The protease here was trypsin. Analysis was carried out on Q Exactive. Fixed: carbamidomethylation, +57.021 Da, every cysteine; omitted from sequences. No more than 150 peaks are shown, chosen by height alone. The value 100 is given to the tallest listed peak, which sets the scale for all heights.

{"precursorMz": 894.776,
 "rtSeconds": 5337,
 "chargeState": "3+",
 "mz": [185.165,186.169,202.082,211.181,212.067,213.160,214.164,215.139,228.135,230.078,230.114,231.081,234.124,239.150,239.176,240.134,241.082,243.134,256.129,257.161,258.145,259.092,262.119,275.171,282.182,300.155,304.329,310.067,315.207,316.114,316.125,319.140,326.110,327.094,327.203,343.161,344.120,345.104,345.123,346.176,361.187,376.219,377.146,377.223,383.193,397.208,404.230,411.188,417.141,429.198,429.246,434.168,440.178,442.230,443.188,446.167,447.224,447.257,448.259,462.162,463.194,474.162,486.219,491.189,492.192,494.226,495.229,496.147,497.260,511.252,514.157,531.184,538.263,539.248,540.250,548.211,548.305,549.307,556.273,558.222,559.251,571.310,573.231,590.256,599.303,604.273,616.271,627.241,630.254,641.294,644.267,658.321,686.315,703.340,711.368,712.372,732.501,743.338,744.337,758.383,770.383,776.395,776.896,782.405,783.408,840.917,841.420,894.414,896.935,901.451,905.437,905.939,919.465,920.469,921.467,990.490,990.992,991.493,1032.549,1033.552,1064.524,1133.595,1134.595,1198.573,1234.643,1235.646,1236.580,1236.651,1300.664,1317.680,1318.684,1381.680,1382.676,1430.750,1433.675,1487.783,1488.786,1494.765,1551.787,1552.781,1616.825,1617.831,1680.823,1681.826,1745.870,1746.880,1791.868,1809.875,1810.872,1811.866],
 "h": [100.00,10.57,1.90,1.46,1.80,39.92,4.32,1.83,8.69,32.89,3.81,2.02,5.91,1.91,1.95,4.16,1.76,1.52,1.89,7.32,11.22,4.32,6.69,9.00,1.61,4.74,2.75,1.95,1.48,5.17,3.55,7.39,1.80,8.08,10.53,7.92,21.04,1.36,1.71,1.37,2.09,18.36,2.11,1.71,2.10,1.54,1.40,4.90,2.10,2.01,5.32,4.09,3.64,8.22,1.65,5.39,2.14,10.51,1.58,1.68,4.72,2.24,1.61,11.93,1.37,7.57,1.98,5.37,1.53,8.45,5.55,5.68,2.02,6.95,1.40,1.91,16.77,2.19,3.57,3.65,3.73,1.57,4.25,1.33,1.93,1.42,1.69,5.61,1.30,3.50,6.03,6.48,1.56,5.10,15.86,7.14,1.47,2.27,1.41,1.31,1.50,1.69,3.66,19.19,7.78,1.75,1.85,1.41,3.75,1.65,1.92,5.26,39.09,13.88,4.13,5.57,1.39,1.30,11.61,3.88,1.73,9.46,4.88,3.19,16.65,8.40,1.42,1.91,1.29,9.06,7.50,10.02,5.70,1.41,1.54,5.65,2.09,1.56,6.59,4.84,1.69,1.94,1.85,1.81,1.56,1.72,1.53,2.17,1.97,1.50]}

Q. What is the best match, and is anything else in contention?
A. VINDNFGIEEGLM(ox)TTIHAYTATQK
Posterior probability: 99%

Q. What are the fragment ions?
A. a2 = 185.165 | a2 13C = 186.169 | int ND-CO = 202.082 | b2 = 213.160 | b2 13C = 214.164 | int TI = 215.139 | int IN = 228.135 | int ND = 230.078 | int TQ = 230.114 | int ND 13C = 231.081 | int NF-CO = 234.124 | int EE-H2O = 241.082 | int IE = 243.134 | y2-H2O = 257.161 | y2-NH3 = 258.145 | int EE = 259.092 | int NF = 262.119 | y2 = 275.171 | int GIE = 300.155 | int EEG = 316.114 | int NFG = 319.140 | b3 = 327.203 | int IND = 343.161 | int NDN = 344.120 | int NDN 13C = 345.123 | y3 = 376.219 | int DNF = 377.146 | y3 13C = 377.223 | y7-NH3++ = 383.193 | int GIEE = 429.198 | y4-H2O = 429.246 | int DNFG = 434.168 | b4 = 442.230 | int FGIE = 447.224 | y4 = 447.257 | y4 13C = 448.259 | int NDNF = 491.189 | int NDNF 13C = 492.192 | b5-H2O = 538.263 | b5-NH3 = 539.248 | b5-NH3 13C = 540.250 | y5 = 548.305 | y5 13C = 549.307 | b5 = 556.273 | b6-NH3 = 686.315 | b6 = 703.340 | y6 = 711.368 | y6 13C = 712.372 | b7-NH3 = 743.338 | b7-NH3 13C = 744.337 | y14++ = 776.395 | y7 = 782.405 | y7 13C = 783.408 | y15++ = 840.917 | y15++ 13C = 841.420 | y8-H2O = 901.451 | y16++ = 905.437 | y8 = 919.465 | y8 13C = 920.469 | y8 13C2 = 921.467 | y18++ = 990.490 | y18++ 13C = 990.992 | y18++ 13C2 = 991.493 | y9 = 1032.549 | y9 13C = 1033.552 | y10 = 1133.595 | y10 13C = 1134.595 | y11 = 1234.643 | y11 13C = 1235.646 | y11 13C2 = 1236.651 | y12-CH4SO = 1317.680 | y12-CH4SO 13C = 1318.684 | y12 = 1381.680 | y12 13C = 1382.676 | y14-CH4SO = 1487.783 | y14-CH4SO 13C = 1488.786 | y13 = 1494.765 | y14 = 1551.787 | y14 13C = 1552.781 | y15-CH4SO = 1616.825 | y15-CH4SO 13C = 1617.831 | y15 = 1680.823 | y15 13C = 1681.826 | y16-CH4SO = 1745.870 | y16-CH4SO 13C = 1746.880 | y16-H2O = 1791.868 | y16 = 1809.875 | y16 13C = 1810.872 | y16 13C2 = 1811.866

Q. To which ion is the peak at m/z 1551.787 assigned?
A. m/z 1551.787 is due to y14, that is, the last 14 residues (GLMTTIHAYTATQK), charge 1+.

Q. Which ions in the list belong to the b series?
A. b2, b3, b4, b5 and b6.

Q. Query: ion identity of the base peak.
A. m/z 185.165 is assigned as a2, that is, the first 2 residues (VI), charge 1+, minus CO.